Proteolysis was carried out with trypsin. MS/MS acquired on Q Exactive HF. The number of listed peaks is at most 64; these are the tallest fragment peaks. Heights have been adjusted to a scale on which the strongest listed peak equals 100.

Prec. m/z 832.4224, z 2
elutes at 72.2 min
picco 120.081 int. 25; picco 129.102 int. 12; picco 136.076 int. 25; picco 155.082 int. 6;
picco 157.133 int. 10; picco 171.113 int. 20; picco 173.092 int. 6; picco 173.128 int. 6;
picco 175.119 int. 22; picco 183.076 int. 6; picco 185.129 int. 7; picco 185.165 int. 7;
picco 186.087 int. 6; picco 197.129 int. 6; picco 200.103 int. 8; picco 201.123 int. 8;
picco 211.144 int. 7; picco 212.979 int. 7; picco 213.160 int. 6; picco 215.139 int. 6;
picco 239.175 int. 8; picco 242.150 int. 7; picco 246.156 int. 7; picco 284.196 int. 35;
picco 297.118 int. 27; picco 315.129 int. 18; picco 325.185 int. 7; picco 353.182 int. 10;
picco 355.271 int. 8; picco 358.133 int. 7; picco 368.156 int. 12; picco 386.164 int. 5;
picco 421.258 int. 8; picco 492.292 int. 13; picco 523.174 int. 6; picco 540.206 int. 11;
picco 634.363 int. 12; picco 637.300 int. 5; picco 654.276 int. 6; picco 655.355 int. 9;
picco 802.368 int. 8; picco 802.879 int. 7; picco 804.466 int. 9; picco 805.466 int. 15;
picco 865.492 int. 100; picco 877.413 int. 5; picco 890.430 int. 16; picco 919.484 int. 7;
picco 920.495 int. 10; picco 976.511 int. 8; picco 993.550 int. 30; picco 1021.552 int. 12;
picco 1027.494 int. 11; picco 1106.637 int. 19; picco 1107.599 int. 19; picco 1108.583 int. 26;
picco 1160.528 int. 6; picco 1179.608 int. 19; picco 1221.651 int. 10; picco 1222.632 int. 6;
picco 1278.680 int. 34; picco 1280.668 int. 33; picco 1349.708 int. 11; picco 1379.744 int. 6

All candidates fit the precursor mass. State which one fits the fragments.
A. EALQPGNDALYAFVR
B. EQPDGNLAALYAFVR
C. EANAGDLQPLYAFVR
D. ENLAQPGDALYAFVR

C
For the b and y ions, the match counts are 5 for A, 4 for B, 12 for C and 5 for D.

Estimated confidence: 99%
Labelled peaks:
y1 175.119
y3 421.258
y4 492.292
y5 655.355
y7 865.492
y8 993.550
y9 1106.637
y10 1221.651
y11 1278.680
y12 1349.708
b3 315.129
b4 386.164
y8-NH3 976.511
b2-H2O 183.076
b3-H2O 297.118
b4-H2O 368.156
b6-H2O 540.206
b7-NH3 654.276
a2 173.092
internal AN 186.087
internal PL 211.144
internal LQ 242.150
internal NAGD 358.133
immonium F 120.081
immonium Y 136.076